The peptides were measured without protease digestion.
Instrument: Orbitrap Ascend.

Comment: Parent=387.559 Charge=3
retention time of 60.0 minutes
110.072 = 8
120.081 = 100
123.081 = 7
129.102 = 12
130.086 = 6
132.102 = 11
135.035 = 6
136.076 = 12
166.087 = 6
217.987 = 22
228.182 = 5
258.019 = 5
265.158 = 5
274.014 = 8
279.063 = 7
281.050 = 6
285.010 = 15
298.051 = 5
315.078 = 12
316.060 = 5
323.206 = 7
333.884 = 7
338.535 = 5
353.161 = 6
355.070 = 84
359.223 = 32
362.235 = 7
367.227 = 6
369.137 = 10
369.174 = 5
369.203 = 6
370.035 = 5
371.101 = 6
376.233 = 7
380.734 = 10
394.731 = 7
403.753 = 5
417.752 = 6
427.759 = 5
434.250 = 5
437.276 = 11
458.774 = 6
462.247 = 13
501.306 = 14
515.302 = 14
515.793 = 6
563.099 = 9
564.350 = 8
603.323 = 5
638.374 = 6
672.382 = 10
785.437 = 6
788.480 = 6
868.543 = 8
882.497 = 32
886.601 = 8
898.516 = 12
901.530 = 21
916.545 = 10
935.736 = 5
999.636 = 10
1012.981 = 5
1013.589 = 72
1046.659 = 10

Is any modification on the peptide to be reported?
No, none.

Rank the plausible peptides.
FPQQRKIML (98%)

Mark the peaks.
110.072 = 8 [none]
120.081 = 100 [imm(F)]
123.081 = 7 [none]
129.102 = 12 [none]
130.086 = 6 [none]
132.102 = 11 [y1]
135.035 = 6 [none]
136.076 = 12 [none]
166.087 = 6 [none]
217.987 = 22 [none]
228.182 = 5 [none]
258.019 = 5 [none]
265.158 = 5 [none]
274.014 = 8 [none]
279.063 = 7 [none]
281.050 = 6 [none]
285.010 = 15 [none]
298.051 = 5 [none]
315.078 = 12 [none]
316.060 = 5 [none]
323.206 = 7 [none]
333.884 = 7 [none]
338.535 = 5 [y8+++]
353.161 = 6 [none]
355.070 = 84 [none]
359.223 = 32 [none]
362.235 = 7 [none]
367.227 = 6 [none]
369.137 = 10 [none]
369.174 = 5 [none]
369.203 = 6 [none]
370.035 = 5 [none]
371.101 = 6 [none]
376.233 = 7 [y3]
380.734 = 10 [none]
394.731 = 7 [none]
403.753 = 5 [none]
417.752 = 6 [none]
427.759 = 5 [none]
434.250 = 5 [none]
437.276 = 11 [none]
458.774 = 6 [y7++]
462.247 = 13 [none]
501.306 = 14 [none]
515.302 = 14 [none]
515.793 = 6 [none]
563.099 = 9 [none]
564.350 = 8 [none]
603.323 = 5 [none]
638.374 = 6 [int PQQRK]
672.382 = 10 [none]
785.437 = 6 [b6]
788.480 = 6 [y6]
868.543 = 8 [none]
882.497 = 32 [none]
886.601 = 8 [none]
898.516 = 12 [b7]
901.530 = 21 [none]
916.545 = 10 [y7]
935.736 = 5 [none]
999.636 = 10 [none]
1012.981 = 5 [none]
1013.589 = 72 [y8]
1046.659 = 10 [none]